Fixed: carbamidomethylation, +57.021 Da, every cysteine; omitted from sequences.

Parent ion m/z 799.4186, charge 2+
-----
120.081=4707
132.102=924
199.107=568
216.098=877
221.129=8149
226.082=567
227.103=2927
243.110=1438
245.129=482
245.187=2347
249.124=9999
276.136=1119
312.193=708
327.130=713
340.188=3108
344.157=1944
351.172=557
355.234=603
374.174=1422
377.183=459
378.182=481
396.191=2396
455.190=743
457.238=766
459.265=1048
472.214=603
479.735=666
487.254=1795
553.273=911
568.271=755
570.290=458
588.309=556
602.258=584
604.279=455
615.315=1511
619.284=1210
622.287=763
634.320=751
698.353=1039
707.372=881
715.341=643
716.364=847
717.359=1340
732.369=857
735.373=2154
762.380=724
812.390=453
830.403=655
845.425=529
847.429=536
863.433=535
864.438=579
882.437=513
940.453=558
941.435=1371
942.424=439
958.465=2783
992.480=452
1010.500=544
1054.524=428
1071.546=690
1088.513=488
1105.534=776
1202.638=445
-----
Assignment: TFFPEIFQTNQLL
Assignment confidence: 99%
Modified residues: none
Calculated mass: 1596.8188 Da
Mass error: +2.4 ppm
Bonds covered: 8 of 12
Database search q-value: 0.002
Source protein: SHC SH2 domain-binding protein 1 (SHCBP1, Q8NEM2)
Residues: 65-77
Protein's organism: Homo sapiens
Cleavage: one end was not made by the enzyme
What each peak is:
* 249.124 = b2
* 221.129 = a2
* 120.081 = imm. F
* 340.188 = PEI internal
* 227.103 = PE internal
* 396.191 = b3
* 245.187 = y2
* 735.373 = b6
* 344.157 = QTN internal
* 487.254 = FPEI internal
* 615.315 = PEIFQ internal
* 243.110 = NQ internal
* 374.174 = FPE internal
* 717.359 = b6-H2O
* 276.136 = FQ internal
* 132.102 = y1
* 707.372 = a6
* 216.098 = TN internal
* 716.364 = PEIFQT internal
* 457.238 = TNQL internal
* 622.287 = b5
* 355.234 = y3-H2O
* 472.214 = QTNQ internal
* 864.438 = b7-H2O
* 199.107 = PE-CO internal
* 1010.500 = b8
* 882.437 = b7
* 245.129 = FP internal
* 378.182 = b3-H2O
* 377.183 = FQT internal
* 604.279 = b5-H2O
* 992.480 = b8-H2O
* 1202.638 = y10

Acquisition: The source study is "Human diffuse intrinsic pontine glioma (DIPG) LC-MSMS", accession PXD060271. The sample was sourced from Homo sapiens. Experimental condition: material: cells; extract: anti-Flag immunoprecipitation. Protease: trypsin. Spectra were acquired by HCD fragmentation; the instrument was Q Exactive HF.